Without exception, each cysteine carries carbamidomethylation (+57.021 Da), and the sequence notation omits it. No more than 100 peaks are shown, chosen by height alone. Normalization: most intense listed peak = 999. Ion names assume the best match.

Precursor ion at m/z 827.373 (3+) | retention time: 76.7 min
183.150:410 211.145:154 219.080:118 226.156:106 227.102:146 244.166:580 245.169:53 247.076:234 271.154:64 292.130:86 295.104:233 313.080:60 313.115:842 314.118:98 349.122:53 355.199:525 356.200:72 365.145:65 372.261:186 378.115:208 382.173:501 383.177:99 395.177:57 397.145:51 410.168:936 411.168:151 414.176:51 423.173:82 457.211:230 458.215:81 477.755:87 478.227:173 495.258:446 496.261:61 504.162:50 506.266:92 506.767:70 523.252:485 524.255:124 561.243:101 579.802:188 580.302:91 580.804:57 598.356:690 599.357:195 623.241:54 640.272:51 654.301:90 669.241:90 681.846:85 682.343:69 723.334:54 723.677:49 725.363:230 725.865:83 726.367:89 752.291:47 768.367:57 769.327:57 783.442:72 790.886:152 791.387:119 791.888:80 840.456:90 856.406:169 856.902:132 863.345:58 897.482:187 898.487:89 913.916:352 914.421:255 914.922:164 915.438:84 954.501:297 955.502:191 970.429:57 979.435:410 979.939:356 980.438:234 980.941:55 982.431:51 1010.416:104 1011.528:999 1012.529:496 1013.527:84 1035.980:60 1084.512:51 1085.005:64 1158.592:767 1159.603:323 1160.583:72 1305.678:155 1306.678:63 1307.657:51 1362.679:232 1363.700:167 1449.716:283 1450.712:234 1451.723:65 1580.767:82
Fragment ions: y2 244.166 | y3 372.261 | y5 598.356 | y7 783.442 | y8 840.456 | y9 897.482 | y10 954.501 | y10^2+ 477.755 | y11 1011.528 | y11^2+ 506.266 | y12 1158.592 | y12^2+ 579.802 | y13 1305.678 | y14 1362.679 | y14^2+ 681.846 | y15 1449.716 | y15^2+ 725.363 | y16 1580.767 | y16^2+ 790.886 | y17^2+ 856.406 | y18^2+ 913.916 | y19^2+ 979.435 | y20^2+ 1035.980 | y21^2+ 1084.512 | b3 313.115 | b4 410.168 | b5 523.252 | b6 654.301 | b7 769.327 | y2-H2O 226.156 | y6-NH3^2+ 355.199 | y19-H2O^2+ 970.429 | b3-H2O 295.104 | b7-NH3 752.291 | a4 382.173 | a5 495.258 | internal-PL-CO 183.150 | internal-PL 211.145 | internal-MS 219.080 | internal-PE 227.102 | internal-MD 247.076 | internal-SGF 292.130 | internal-MDM 378.115 | internal-MSGF 423.173 | internal-PLMD 457.211 | y2 13C 245.169 | b3 13C 314.118 | a4 13C 383.177 | b4 13C 411.168 | internal-PLMD 13C 458.215 | a5 13C 496.261 | y11^2+ 13C 506.767 | b5 13C 524.255 | y12^2+ 13C 580.302 | y12^2+ 13C2 580.804 | y5 13C 599.357 | y14^2+ 13C 682.343 | y15^2+ 13C 725.865 | y15^2+ 13C2 726.367 | y16^2+ 13C 791.387 | y16^2+ 13C2 791.888 | y17^2+ 13C 856.902 | y9 13C 898.487 | y18^2+ 13C 914.421 | y18^2+ 13C2 914.922 | y10 13C 955.502 | y19^2+ 13C 979.939 | y19^2+ 13C2 980.438 | y19^2+ 13C3 980.941 | y11 13C 1012.529 | y11 13C2 1013.527 | y21^2+ 13C 1085.005 | y12 13C 1159.603 | y13 13C 1306.678 | y15 13C 1450.712 | y15 13C2 1451.723
Best hit: (pyro)-QSNPLMDMMSGFFGGGGGQPEKPK (99%)
Modified residues: cyclisation to pyroglutamate on the N-terminus; Explained intensity: 91%; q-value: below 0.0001; From protein: DUF410 domain-containing protein (FUG_LOCUS122042, A0A2H3HJF5); Location: 289-312; Organism: Gibberella zeae; Stretches of unproven order: Q1-N3, G18-Q19, P20-E21, P23-K24

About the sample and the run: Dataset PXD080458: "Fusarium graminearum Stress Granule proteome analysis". Species: Fusarium graminearum. The peptides result from digestion with trypsin. These spectra were measured on Q Exactive.